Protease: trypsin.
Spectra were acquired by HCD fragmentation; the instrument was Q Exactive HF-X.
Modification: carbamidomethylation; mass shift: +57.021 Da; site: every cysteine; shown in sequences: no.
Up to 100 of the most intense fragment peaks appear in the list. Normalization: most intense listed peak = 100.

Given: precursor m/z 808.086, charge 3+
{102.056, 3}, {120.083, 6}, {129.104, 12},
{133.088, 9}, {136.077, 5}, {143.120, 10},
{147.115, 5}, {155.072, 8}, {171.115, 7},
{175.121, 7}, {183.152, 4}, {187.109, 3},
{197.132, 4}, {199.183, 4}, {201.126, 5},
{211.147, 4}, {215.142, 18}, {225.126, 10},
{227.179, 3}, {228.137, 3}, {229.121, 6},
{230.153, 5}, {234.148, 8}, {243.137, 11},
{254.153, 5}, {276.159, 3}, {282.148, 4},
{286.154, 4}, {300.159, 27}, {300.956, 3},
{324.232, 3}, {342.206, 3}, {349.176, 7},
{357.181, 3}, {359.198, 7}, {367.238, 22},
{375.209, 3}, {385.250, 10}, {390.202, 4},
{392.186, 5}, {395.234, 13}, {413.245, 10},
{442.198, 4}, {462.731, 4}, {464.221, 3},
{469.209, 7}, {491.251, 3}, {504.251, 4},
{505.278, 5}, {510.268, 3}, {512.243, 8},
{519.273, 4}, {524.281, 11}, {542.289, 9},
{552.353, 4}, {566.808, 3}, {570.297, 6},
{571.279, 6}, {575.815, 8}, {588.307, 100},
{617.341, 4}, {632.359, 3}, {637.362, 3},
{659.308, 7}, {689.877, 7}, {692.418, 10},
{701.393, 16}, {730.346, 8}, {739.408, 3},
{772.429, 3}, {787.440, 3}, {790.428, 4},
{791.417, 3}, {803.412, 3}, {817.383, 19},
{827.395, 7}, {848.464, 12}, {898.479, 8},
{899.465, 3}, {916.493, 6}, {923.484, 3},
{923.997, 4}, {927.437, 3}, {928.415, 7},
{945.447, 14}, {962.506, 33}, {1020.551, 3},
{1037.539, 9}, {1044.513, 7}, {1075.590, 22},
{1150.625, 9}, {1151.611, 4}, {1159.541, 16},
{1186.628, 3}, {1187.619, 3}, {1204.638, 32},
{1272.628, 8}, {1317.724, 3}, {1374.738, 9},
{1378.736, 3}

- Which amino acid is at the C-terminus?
  K, that is, lysine.

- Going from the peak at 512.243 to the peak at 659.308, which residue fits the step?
  It works out to 147.065, which fits phenylalanine (F) (residue mass 147.068).

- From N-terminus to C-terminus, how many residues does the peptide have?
  Number of residues: 23.

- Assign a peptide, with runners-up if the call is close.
  TKEPGAGGEPLLLDVQSAFYDSK
Conf.: 99%
Alternative assignments: n/a

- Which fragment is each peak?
  imm. E 102.056
imm. F 120.083
y1-H2O 129.104
imm. Y 136.077
y1 147.115
b2 230.153
y2 234.148
int. PLL 324.232
int. LLD 342.206
y3 349.176
b3 359.198
b10++ 462.731
y8-H2O++ 464.221
int. PGAGGE 469.209
b11-H2O++ 510.268
y4 512.243
b11++ 519.273
b12-H2O++ 566.808
b12++ 575.815
b13++ 632.359
y5 659.308
b14++ 689.877
y6 730.346
b15++ 739.408
y7 817.383
b9 827.395
y8-H2O 927.437
y8-NH3 928.415
y8 945.447
b11 1037.539
y9 1044.513
b12 1150.625
y10 1159.541
y11 1272.628
b14 1378.736

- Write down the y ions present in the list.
  y1, y2, y3, y4, y5, y6, y7, y8, y9, y10 and y11.

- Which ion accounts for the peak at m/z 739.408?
  That peak, m/z 739.408, is b15++: the first 15 residues (TKEPGAGGEPLLLDV), charge 2+.